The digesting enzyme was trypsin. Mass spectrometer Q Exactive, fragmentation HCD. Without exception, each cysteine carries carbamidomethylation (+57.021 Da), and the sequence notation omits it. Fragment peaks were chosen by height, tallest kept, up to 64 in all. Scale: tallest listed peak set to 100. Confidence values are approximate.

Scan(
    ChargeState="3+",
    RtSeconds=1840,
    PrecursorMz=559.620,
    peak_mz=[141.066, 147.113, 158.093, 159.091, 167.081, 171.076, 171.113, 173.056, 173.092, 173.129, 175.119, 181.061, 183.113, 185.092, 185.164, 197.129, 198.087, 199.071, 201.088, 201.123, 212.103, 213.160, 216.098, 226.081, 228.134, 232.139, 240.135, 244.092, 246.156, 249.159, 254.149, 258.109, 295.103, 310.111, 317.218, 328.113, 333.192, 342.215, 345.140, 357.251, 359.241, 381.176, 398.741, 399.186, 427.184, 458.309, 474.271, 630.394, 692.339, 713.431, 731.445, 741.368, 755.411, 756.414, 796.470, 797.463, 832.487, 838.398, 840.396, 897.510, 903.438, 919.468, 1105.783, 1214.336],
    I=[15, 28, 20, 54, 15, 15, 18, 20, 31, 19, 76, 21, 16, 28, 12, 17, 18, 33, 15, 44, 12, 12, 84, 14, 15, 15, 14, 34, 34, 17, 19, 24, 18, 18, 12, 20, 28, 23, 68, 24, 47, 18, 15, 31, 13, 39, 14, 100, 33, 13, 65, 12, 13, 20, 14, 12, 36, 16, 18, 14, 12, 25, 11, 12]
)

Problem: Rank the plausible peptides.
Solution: TNEVAGDGTTTATVLAR
Confidence: almost certain

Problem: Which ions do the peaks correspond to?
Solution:
| m/z | ion |
|---|---|
| 630.394 | y6+ |
| 216.098 | b2+ |
| 175.119 | y1+ |
| 345.140 | b3+ |
| 731.445 | y7+ |
| 359.241 | y3+ |
| 201.123 | int. TV |
| 458.309 | y4+ |
| 832.487 | y8+ |
| 244.092 | int. NE |
| 246.156 | y2+ |
| 199.071 | b2-NH3+ |
| 173.092 | int. TA |
| 342.215 | y3-NH3+ |
| 173.056 | int. GD |
| 158.093 | y1-NH3+ |
| 328.113 | b3-NH3+ |
| 173.129 | int. TV-CO |
| 198.087 | b2-H2O+ |
| 171.113 | int. VA |
| 183.113 | int. TV-H2O |
| 228.134 | int. VAG |
| 226.081 | int. NE-H2O |
| 713.431 | y7-H2O+ |
| 427.184 | b4-NH3+ |
| 185.164 | int. VL-CO |
| 213.160 | int. VL |

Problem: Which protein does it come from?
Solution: Heat shock protein 60 (MMYC01_201385, A0A175WCI9), residues 107 to 123.

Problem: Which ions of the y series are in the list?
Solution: y1, y2, y3, y4, y6, y7 and y8.